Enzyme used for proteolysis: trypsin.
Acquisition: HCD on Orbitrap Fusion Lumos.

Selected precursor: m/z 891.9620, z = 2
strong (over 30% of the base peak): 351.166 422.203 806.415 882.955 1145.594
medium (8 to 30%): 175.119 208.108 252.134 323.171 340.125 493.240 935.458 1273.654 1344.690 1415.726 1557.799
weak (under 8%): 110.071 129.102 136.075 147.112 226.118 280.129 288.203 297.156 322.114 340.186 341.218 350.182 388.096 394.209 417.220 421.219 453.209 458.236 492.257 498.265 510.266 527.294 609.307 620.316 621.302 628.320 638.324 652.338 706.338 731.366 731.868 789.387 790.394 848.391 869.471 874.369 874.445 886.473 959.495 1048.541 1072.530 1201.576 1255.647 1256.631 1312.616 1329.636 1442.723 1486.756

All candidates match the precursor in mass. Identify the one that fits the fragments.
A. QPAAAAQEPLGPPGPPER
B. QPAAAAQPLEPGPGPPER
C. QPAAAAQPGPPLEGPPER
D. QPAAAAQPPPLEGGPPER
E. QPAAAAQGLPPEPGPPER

Option B: QPAAAAQPLEPGPGPPER.

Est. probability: 0.99
Peak labels:
175.119,y1
208.108,b2-H2O
226.118,b2
252.134,internal PGP
280.129,b3-NH3
297.156,b3
340.186,internal PLE
350.182,b4-H2O
351.166,b4-NH3
421.219,b5-H2O
422.203,b5-NH3
492.257,b6-H2O
493.240,b6-NH3
498.265,y4
510.266,b6
620.316,b7-H2O
621.302,b7-NH3
628.320,y12-H2O++
638.324,b7
652.338,y6
789.387,y8-NH3
806.415,y8
882.955,parent-H2O++
935.458,y9
959.495,b10-H2O
1048.541,y10
1145.594,y11
1255.647,y12-H2O
1256.631,y12-NH3
1273.654,y12
1344.690,y13
1415.726,y14
1486.756,y15
1557.799,y16